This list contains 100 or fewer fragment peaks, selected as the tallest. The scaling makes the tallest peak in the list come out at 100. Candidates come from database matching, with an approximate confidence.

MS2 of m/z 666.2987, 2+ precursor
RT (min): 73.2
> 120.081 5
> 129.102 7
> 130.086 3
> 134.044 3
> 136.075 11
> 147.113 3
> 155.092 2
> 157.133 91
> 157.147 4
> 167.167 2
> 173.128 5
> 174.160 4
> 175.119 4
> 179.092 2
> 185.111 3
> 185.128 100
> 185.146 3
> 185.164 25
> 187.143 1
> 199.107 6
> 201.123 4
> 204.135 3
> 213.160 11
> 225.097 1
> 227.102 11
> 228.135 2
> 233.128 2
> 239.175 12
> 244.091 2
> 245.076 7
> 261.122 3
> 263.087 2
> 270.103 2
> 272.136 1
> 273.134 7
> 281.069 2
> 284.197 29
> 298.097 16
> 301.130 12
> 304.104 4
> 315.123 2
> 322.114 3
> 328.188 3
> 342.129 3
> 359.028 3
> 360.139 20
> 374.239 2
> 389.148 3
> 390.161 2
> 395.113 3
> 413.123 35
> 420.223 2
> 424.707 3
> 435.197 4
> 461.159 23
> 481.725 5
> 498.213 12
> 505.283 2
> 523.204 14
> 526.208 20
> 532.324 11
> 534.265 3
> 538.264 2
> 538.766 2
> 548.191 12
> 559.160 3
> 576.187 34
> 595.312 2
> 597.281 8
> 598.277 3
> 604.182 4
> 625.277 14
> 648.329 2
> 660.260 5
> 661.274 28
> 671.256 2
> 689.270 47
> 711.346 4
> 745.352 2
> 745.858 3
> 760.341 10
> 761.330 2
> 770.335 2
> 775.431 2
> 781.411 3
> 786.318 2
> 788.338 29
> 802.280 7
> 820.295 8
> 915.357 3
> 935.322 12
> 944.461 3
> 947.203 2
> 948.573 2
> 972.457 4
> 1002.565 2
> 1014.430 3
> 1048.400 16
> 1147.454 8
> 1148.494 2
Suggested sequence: ALVLDC(cam)HYPED (0.99)
Backbone bonds with an ion: 9 of 10 | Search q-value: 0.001 | Protein: Complement component 1 Q subcomponent-binding protein, mitochondrial (C1QBP, Q07021) | Location: 181-191 | Taxon: Homo sapiens | Stretches of unproven order: A1-L2
What each peak is: y1 134.044, y2 263.087, y3 360.139, y4 523.204, y5 660.260, y6 820.295, y7 935.322, y8 1048.400, b2 185.128, b3 284.197, b8 972.457, y2-H2O 245.076, y3-H2O 342.129, y6-H2O 802.280, a2 157.133, a8 944.461, internal VLD 328.188, internal LDC(cam) 389.148, internal DC(cam)H 413.123, internal C(cam)HY 461.159, internal LDC(cam)H 526.208, internal DC(cam)HY 576.187, Imm-Y 136.075

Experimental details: Organism of origin: Homo sapiens. Sample conditions: strain: HEK 293 Jump In T-REx; material: cells; genotype: overexpression of strep-HA-tagged SLC15A3; treatment: doxycycline induction; dose: 1 µg/mL doxycycline; time: 24 h induction; medium: high-glucose DMEM with 10% FBS; extract: StrepTactin affinity purification. Protein cleavage by trypsin. Instrument and fragmentation method: Q Exactive, HCD.